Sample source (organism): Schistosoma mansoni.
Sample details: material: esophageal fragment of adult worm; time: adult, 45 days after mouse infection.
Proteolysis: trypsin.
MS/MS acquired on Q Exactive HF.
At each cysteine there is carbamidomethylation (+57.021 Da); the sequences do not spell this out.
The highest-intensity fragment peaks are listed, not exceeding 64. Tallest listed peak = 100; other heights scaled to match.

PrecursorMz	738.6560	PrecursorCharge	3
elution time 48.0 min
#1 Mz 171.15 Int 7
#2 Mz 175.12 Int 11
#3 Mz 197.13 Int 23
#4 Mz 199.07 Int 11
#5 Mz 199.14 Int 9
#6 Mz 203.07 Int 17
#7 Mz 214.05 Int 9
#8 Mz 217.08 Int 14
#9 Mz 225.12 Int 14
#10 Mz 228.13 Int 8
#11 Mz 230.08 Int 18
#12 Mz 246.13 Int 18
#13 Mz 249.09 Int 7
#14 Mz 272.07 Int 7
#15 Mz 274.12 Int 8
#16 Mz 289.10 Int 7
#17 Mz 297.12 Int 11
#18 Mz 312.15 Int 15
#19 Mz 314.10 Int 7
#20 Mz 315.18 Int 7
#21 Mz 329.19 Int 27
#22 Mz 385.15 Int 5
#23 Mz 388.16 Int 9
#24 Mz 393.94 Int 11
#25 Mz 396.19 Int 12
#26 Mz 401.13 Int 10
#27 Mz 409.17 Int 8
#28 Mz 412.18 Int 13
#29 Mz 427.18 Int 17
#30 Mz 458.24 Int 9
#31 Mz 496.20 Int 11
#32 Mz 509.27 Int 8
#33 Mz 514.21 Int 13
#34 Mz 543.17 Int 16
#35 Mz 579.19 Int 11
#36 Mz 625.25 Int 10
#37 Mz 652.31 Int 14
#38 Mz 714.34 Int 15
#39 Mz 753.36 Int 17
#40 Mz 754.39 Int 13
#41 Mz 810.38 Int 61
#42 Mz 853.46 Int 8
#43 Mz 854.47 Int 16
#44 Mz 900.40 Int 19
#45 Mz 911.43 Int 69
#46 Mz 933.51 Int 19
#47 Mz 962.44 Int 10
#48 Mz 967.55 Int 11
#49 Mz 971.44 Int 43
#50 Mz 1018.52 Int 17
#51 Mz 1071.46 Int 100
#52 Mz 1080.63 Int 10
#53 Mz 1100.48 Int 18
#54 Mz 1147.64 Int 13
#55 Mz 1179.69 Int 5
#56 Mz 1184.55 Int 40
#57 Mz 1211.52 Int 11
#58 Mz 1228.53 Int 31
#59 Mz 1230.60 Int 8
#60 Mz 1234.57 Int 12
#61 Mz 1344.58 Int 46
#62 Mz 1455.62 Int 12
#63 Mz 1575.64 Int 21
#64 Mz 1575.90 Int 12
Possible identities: {"[Gln->pyro-Glu]-QISDSEVQCICTGTGHEGPR": 0.99}
Elemental formula: C88H140N28O35S2; Matched intensity: 56%; Backbone bonds with an ion: 14 of 19; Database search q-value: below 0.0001; Precursor neutral mass: 2212.946 Da; Stretches of unproven order: Q1-I2, E6-Q8, G15-H16, G18-P19
Annotated peaks: 1071.46 [y10] | 911.43 [y9] | 810.38 [y8] | 1344.58 [y12] | 1184.55 [y11] | 329.19 [y3] | 197.13 [a2] | 246.13 [internal CI-CO] | 427.18 [b4] | 753.36 [y7] | 203.07 [internal SD] | 312.15 [b3] | 217.08 [internal SE] | 652.31 [y6] | 225.12 [b2] | 514.21 [b5] | 1455.62 [y13-NH3] | 199.07 [internal SE-H2O] | 175.12 [y1] | 496.20 [b5-H2O] | 625.25 [b6-H2O] | 388.16 [internal VQC] | 458.24 [y4] | 228.13 [internal VQ] | 409.17 [b4-H2O] | 274.12 [internal CI] | 289.10 [internal QC]